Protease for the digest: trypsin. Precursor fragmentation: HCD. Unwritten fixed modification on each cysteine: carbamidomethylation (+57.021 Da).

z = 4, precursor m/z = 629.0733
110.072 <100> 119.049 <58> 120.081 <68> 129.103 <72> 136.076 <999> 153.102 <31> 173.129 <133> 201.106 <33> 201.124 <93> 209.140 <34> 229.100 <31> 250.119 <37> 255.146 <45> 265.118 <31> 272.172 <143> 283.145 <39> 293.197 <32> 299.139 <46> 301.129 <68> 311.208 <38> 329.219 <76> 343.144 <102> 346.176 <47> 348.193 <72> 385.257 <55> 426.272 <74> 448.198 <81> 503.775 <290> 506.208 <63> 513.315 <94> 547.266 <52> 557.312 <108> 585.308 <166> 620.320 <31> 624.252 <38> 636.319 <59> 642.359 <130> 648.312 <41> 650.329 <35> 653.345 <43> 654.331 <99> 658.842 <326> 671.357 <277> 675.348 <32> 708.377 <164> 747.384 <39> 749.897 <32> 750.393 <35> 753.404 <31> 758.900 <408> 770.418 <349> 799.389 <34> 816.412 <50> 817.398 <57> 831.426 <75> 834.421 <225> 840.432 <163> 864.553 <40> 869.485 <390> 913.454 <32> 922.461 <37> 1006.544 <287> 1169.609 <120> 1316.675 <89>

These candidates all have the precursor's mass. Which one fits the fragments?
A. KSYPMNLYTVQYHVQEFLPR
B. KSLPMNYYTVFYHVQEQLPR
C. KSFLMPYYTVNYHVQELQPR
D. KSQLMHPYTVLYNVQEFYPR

Candidate B: KSLPMNYYTVFYHVQEQLPR. b and y ion matches: 8 for A, 20 for B, 10 for C and 1 for D.

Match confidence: 0.99
Fragment annotation:
immonium H: 110.072
immonium F: 120.081
immonium Y: 136.076
internal SL-CO: 173.129
internal PM-CO: 201.106
internal SL: 201.124
internal PM: 229.100
y2-NH3: 255.146
internal YT: 265.118
y2: 272.172
internal YH: 301.129
b3-H2O: 311.208
b3: 329.219
internal PMN: 343.144
internal TVF: 348.193
y3: 385.257
b4: 426.272
internal FYH: 448.198
y8(2+): 503.775
internal PMNY: 506.208
y4: 513.315
internal VFYH: 547.266
b5: 557.312
y9(2+): 585.308
y5: 642.359
y10-NH3(2+): 650.329
b6-H2O: 653.345
b6-NH3: 654.331
y10(2+): 658.842
b6: 671.357
y11(2+): 708.377
y12-H2O(2+): 749.897
y12-NH3(2+): 750.393
y12(2+): 758.900
y6: 770.418
b7-H2O: 816.412
b7-NH3: 817.398
y13-H2O(2+): 831.426
b7: 834.421
y13(2+): 840.432
y7: 869.485
y14-NH3(2+): 913.454
y8: 1006.544
y9: 1169.609
y10: 1316.675